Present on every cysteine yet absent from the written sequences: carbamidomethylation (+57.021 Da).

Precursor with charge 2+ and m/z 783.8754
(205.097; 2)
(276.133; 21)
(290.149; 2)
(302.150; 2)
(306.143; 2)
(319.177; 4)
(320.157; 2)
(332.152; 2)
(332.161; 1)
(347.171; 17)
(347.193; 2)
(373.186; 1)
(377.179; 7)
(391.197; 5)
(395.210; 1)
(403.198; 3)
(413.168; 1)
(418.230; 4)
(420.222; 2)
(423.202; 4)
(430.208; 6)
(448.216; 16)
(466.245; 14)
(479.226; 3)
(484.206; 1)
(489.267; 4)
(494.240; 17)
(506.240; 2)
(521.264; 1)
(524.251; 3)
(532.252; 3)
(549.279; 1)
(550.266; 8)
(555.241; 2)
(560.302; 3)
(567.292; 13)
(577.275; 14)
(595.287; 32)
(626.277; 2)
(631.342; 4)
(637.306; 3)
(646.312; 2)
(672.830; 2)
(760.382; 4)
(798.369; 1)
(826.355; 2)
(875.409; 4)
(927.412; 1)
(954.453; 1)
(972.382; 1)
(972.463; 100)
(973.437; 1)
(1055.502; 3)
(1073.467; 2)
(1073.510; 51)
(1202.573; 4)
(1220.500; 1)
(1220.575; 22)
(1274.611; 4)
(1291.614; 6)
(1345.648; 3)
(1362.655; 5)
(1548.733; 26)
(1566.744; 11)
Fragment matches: 205.097 = b2 | 276.133 = b3 | 290.149 = internal-FAA | 319.177 = a4 | 347.171 = b4 | 347.193 = y3 | 391.197 = internal-AAFT | 413.168 = internal-PDEA | 418.230 = y4 | 466.245 = a5 | 484.206 = internal-PDEAA | 489.267 = y5 | 494.240 = b5 | 555.241 = internal-PDEAAA | 560.302 = y6 | 567.292 = a6 | 577.275 = b6-18 | 595.287 = b6 | 631.342 = y7 | 637.306 = y13-18^2 | 646.312 = y13^2 | 672.830 = y14-18^2 | 760.382 = y8 | 875.409 = y9 | 954.453 = y10-18 | 972.463 = y10 | 1055.502 = y11-18 | 1073.510 = y11 | 1202.573 = y12-18 | 1362.655 = y14 | 1566.744 = parent
Leading candidate: GFAAFTPDEAAAAAEK (firm)
Elemental formula: C70H103N17O24; Monoisotopic mass: 1565.7362 Da; Mass error: +0.0 ppm; Bonds covered: 12 of 15; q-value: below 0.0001; Protein's organism: Caulobacter vibrioides

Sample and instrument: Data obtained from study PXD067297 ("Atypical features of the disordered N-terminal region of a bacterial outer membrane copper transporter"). This one is from Caulobacter vibrioides NA1000. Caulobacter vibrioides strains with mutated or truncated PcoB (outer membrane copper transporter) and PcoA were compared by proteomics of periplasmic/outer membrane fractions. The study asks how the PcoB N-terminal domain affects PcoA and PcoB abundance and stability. Sample details: strain: NA1000; medium: PYE. Enzyme: trypsin. Source instrument: timsTOF Pro.